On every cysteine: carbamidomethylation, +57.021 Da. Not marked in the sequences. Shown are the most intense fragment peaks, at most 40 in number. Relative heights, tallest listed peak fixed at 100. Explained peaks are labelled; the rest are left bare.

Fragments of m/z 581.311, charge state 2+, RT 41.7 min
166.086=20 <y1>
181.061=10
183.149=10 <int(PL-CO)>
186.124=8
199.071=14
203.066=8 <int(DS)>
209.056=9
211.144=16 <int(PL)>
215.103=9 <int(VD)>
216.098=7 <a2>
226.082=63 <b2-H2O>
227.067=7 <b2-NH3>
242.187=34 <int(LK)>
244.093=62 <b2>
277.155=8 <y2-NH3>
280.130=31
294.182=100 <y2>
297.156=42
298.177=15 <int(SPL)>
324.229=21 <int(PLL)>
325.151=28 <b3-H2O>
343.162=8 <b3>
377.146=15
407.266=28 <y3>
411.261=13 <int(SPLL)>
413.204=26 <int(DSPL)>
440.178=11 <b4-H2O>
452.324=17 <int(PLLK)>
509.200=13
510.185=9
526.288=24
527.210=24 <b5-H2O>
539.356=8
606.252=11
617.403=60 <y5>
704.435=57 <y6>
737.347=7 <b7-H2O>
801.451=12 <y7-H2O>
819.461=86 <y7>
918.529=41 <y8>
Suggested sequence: ENVDSPLLKF
Assignment confidence: 0.99
Molecular formula: C53H84N12O17
Calculated mass: 1160.6077 Da
Share of listed intensity explained: 80%
Bond coverage: 7 of 9
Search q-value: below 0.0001
Observed mass: 1160.607 Da

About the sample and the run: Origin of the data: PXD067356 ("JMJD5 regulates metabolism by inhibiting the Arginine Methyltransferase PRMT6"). Organisms in this study: Homo sapiens and Mus musculus. Recorded for this sample: genotype: JMJD5 wild type. Protease used: trypsin. Spectra were recorded on Orbitrap Fusion Lumos using HCD fragmentation.